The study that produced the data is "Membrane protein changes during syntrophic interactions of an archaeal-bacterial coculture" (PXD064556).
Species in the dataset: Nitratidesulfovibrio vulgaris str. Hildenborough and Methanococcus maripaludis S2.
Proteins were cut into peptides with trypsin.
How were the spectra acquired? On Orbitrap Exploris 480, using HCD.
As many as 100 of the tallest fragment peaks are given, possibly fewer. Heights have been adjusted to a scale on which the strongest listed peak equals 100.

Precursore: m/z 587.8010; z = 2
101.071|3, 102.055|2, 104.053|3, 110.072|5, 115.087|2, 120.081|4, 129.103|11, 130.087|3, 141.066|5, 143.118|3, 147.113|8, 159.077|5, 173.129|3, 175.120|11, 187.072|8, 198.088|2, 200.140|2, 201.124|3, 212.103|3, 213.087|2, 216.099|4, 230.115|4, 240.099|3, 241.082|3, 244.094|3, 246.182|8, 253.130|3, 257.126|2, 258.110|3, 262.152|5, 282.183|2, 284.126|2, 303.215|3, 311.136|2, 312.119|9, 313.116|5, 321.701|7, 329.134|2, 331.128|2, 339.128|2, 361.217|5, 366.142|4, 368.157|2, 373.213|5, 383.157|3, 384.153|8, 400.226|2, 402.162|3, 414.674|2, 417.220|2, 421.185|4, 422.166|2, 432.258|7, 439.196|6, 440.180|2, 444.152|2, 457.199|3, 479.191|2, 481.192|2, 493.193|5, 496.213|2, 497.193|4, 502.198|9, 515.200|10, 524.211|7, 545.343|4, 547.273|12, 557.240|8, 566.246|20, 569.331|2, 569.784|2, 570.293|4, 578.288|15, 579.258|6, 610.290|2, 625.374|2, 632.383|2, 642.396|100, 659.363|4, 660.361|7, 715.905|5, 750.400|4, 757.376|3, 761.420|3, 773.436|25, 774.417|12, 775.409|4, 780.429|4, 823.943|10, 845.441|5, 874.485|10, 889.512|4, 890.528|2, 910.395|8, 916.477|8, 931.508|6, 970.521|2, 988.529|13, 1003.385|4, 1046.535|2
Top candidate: ADGGTMPLAVSR
How sure: confident, 99%
Modifications: none | Molecular formula: C48H83N15O17S | Mass error: +5.3 ppm | Explained intensity: 40% | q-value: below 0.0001 | Protein match: Hydantoinase/oxoprolinase family protein (DVU_2240, Q729V7)
Labelled peaks: [(175.120, "y1 +R"), (262.152, "y2 +S"), (361.217, "y3 +V"), (432.258, "y4 +A"), (545.343, "y5 +L"), (642.396, "y6 +P"), (321.701, "y6++"), (773.436, "y7 +M"), (874.485, "y8 +T"), (931.508, "y9 +G"), (988.529, "y10 +G"), (187.072, "b2 +AD"), (244.094, "b3 +G"), (402.162, "b5 +GT"), (625.374, "y6-NH3"), (970.521, "y10-H2O"), (384.153, "b5-H2O"), (159.077, "a2"), (216.099, "a3"), (282.183, "int. PLA"), (331.128, "int. DGGT"), (104.053, "immonium M")]